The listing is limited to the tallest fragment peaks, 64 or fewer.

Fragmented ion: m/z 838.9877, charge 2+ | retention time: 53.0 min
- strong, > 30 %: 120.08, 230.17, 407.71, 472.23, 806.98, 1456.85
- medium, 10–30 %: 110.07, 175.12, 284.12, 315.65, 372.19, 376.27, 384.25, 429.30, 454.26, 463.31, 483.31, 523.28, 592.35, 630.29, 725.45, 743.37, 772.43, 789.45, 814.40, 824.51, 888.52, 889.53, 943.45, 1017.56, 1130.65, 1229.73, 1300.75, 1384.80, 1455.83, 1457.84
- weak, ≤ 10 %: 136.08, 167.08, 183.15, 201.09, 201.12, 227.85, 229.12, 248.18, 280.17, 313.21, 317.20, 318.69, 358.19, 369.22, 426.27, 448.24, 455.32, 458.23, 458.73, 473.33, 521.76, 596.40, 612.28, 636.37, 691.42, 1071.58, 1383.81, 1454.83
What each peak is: 175.12 -> y1, 1017.56 -> y9, 1130.65 -> y10, 1229.73 -> y11, 1300.75 -> y12, 448.24 -> b2, 789.45 -> b5, 888.52 -> b6, 772.43 -> y7-NH3, 384.25 -> b2-CH4SO, 483.31 -> b3-CH4SO, 596.40 -> b4-CH4SO, 824.51 -> b6-CH4SO, 806.98 -> parent-CH4SO++, 120.08 -> immonium F, 230.17 -> whole tag
Top candidate: [+229.1629]-M[+15.9949]AVLEVPLLSGFR
Probability: 0.99
Lower-ranked matches: n/a
Modified residues: a TMT 6/10/11-plex tag on the N-terminus and oxidation on M1 | Theoretical neutral mass: 1675.9534 Da | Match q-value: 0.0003 | Protein match: C3 and PZP-like alpha-2-macroglobulin domain-containing protein 8 (CPAMD8, Q8IZJ3) | Location: 1571-1583 | Species: Homo sapiens | Measured neutral mass: 1675.961 Da

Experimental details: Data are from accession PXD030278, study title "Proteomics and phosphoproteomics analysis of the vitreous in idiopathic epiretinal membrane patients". The sample was obtained from Homo sapiens. Sample details: material: vitreous humor. The sample was digested using trypsin. The fragmentation method was HCD, and the measurements were made on Orbitrap Exploris 480.